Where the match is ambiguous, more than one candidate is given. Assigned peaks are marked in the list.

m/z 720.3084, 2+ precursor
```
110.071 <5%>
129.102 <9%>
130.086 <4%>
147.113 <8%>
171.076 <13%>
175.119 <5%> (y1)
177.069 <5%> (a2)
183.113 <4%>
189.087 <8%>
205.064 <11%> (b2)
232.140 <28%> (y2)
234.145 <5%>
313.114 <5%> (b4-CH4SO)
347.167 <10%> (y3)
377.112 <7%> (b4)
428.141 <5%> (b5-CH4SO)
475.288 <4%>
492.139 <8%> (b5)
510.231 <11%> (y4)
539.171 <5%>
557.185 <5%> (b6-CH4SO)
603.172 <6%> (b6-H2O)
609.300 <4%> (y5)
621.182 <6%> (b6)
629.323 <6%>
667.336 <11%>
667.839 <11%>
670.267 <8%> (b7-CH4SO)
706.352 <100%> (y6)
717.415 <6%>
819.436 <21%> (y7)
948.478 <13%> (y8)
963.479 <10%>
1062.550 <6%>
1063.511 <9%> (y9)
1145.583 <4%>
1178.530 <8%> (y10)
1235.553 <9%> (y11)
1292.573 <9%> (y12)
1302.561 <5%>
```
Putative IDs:
1. M(ox)GGDDELPVYDGR: confident
PTMs: oxidation on M1 | Formula: C59H90N16O24S | Source protein: RNA polymerase sigma-54 factor (rpoN, A0A2G8IA13) | Precursor neutral mass: 1438.602 Da

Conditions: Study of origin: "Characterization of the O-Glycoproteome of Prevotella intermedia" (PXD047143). Sample organism: Prevotella intermedia ATCC 25611 = DSM 20706. Sample conditions: strain: ATCC 25611. The proteins had been digested by trypsin. Fragmentation by HCD; spectra measured on Orbitrap Fusion Lumos.